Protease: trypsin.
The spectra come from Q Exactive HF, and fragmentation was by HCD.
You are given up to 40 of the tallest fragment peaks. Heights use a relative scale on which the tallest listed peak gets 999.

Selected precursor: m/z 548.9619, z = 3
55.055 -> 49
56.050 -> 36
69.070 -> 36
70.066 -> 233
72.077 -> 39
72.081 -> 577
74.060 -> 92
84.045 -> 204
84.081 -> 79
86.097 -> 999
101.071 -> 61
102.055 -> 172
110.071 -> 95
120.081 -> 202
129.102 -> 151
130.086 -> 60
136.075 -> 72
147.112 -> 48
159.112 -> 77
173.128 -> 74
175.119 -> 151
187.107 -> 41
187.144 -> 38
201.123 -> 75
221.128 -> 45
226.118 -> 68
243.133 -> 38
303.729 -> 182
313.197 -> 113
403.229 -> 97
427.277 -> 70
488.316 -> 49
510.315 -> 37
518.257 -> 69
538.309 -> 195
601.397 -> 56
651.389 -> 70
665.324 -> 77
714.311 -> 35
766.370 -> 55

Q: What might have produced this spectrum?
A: RGVPQIEVTFDIDR
Confidence: very strong

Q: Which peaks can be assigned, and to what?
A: 175.119 = y1, 403.229 = y3, 518.257 = y4, 665.324 = y5, 766.370 = y6, 313.197 = b3, 538.309 = b5, 651.389 = b6, 510.315 = a5, 173.128 = int VT-CO, 201.123 = int VT, 226.118 = int PQ, 243.133 = int IE, 70.066 = P immonium, 72.081 = V immonium, 74.060 = T immonium, 84.045 = E-H2O immonium, 86.097 = L/I immonium, 101.071 = Q immonium, 102.055 = E immonium, 120.081 = F immonium

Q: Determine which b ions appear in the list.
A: b3, b5 and b6.

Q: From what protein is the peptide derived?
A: Chaperone protein DnaK (dnaK, A0ABN9YJH5), residues 438 to 451.